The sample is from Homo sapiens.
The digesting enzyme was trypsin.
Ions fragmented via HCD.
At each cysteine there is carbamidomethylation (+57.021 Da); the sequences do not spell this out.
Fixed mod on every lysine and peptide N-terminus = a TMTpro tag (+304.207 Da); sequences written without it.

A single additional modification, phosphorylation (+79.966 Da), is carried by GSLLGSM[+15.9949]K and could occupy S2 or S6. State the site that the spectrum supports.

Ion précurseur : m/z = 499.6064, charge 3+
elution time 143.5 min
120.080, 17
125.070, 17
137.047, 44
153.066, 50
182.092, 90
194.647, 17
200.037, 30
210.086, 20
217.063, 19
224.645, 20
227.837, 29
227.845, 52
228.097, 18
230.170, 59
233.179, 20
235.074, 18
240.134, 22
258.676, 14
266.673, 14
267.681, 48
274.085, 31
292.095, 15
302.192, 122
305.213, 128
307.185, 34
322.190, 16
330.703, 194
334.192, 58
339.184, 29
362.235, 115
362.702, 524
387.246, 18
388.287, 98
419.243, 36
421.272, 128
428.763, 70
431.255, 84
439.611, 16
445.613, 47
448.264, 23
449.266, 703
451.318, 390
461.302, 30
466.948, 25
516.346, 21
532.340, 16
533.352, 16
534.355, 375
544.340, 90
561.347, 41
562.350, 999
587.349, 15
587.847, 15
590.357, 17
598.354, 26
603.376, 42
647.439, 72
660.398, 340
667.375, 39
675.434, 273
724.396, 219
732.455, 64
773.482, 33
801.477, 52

S6 carries the modification: GSLLGS[+79.9663]M[+15.9949]K. S6 fits b2 at 449.266, b3 at 562.350 and b4 at 675.434; the alternative, S2, fails to.

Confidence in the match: 0.99
Explained peaks:
- 562.350: b3
- 449.266: b2
- 362.702: y4-H3PO4++
- 451.318: y1
- 534.355: a3
- 675.434: b4
- 724.396: y4-H3PO4
- 305.213: whole tag
- 421.272: a2
- 362.235: b1
- 544.340: b3-H2O
- 431.255: b2-H2O
- 647.439: a4
- 732.455: b5
- 334.192: y3-H3PO4++
- 801.477: b6-H3PO4
- 667.375: y3-H3PO4
- 419.243: y5-H3PO4++
- 598.354: y2
- 466.948: p-H3PO4+++